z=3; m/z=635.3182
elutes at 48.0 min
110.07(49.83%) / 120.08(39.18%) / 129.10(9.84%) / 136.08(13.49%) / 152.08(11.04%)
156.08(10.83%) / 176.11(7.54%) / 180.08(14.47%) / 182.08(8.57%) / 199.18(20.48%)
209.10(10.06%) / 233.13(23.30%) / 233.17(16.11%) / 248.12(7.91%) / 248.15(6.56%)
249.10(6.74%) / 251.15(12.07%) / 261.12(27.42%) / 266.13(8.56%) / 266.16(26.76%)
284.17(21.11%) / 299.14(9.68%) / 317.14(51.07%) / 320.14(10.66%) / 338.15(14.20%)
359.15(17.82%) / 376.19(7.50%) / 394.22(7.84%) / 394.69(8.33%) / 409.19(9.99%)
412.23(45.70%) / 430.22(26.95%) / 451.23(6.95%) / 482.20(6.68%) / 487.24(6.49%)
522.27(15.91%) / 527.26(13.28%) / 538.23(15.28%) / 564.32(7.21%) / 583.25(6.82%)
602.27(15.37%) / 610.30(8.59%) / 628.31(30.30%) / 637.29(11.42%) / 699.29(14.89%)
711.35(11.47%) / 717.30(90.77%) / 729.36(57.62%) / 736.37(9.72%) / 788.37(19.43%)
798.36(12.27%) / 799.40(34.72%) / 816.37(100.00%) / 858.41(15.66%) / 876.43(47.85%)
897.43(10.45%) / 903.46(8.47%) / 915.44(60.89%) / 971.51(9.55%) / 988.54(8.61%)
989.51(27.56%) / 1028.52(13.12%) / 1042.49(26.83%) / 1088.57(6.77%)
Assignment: [+42.0106]-HHLGDDVVLFTTDGAHK - almost certain
Chemical formula: C84H126N24O27
Calculated mass: 1902.9224 Da
Precursor mass error: +5.4 ppm
Matched intensity: 72%
Bond coverage: 14 of 16
Protein: Beta-galactosidase (GLB1, P16278)
Position in protein: 209-225
Measured neutral mass: 1902.933 Da
Order not shown by the fragments: G14-A15, H16-K17
Explained peaks:
110.07(49.83%) H immonium / 120.08(39.18%) F immonium / 129.10(9.84%) y1-18 / 136.08(13.49%) n/a / 152.08(11.04%) a1
156.08(10.83%) n/a / 176.11(7.54%) n/a / 180.08(14.47%) b1 / 182.08(8.57%) n/a / 199.18(20.48%) n/a
209.10(10.06%) AH internal / 233.13(23.30%) n/a / 233.17(16.11%) n/a / 248.12(7.91%) n/a / 248.15(6.56%) n/a
249.10(6.74%) n/a / 251.15(12.07%) HL internal / 261.12(27.42%) n/a / 266.13(8.56%) GAH internal / 266.16(26.76%) y2-18
284.17(21.11%) y2 / 299.14(9.68%) n/a / 317.14(51.07%) b2 / 320.14(10.66%) n/a / 338.15(14.20%) n/a
359.15(17.82%) b6^2 / 376.19(7.50%) n/a / 394.22(7.84%) y4-18 / 394.69(8.33%) n/a / 409.19(9.99%) n/a
412.23(45.70%) y4 / 430.22(26.95%) b3 / 451.23(6.95%) n/a / 482.20(6.68%) n/a / 487.24(6.49%) b4
522.27(15.91%) n/a / 527.26(13.28%) y5 / 538.23(15.28%) n/a / 564.32(7.21%) n/a / 583.25(6.82%) n/a
602.27(15.37%) b5 / 610.30(8.59%) y6-18 / 628.31(30.30%) y6 / 637.29(11.42%) n/a / 699.29(14.89%) b6-18
711.35(11.47%) y7-18 / 717.30(90.77%) b6 / 729.36(57.62%) y7 / 736.37(9.72%) n/a / 788.37(19.43%) a7
798.36(12.27%) b7-18 / 799.40(34.72%) n/a / 816.37(100.00%) b7 / 858.41(15.66%) y8-18 / 876.43(47.85%) y8
897.43(10.45%) b8-18 / 903.46(8.47%) n/a / 915.44(60.89%) b8 / 971.51(9.55%) y9-18 / 988.54(8.61%) n/a
989.51(27.56%) y9 / 1028.52(13.12%) b9 / 1042.49(26.83%) n/a / 1088.57(6.77%) y10

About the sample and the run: The material is from Homo sapiens. The digest was prepared with trypsin. Fragmentation by HCD.